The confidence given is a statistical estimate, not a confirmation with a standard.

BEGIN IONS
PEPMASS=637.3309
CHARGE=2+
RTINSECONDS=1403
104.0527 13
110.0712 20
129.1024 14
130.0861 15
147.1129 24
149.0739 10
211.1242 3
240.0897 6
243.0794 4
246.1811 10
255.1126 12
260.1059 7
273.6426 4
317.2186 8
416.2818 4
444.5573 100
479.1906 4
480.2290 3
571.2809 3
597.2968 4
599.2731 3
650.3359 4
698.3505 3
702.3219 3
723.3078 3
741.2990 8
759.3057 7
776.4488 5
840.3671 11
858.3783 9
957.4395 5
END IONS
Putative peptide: MQTHSSSVVAVK (99%)
Modified residues: none
Monoisotopic mass: 1272.6496 Da
Intensity explained: 50%
Cleavages seen: 7 of 11
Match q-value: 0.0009
Measured neutral mass: 1272.647 Da
Termini: one end was not made by the enzyme
Residues whose order the peaks leave open: M1-Q2, T3-H4
Assignments:
104.0527 → imm. M
110.0712 → imm. H
129.1024 → y1-H2O
130.0861 → y1-NH3
147.1129 → y1
243.0794 → b2-NH3
246.1811 → y2
260.1059 → b2
317.2186 → y3
416.2818 → y4
741.2990 → b7-H2O
759.3057 → b7
776.4488 → y8
840.3671 → b8-H2O
858.3783 → b8
957.4395 → b9

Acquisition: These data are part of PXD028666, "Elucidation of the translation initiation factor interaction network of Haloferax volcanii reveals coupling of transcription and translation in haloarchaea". The sample was taken from Haloferax volcanii. Recorded for this sample: material: cytoplasmic extract, nickel affinity eluate; extract: His6-tag co-affinity isolation, tryptic digest. Peptides were produced with trypsin as the protease. Tandem mass spectra were obtained on LTQ Orbitrap Velos by means of HCD fragmentation.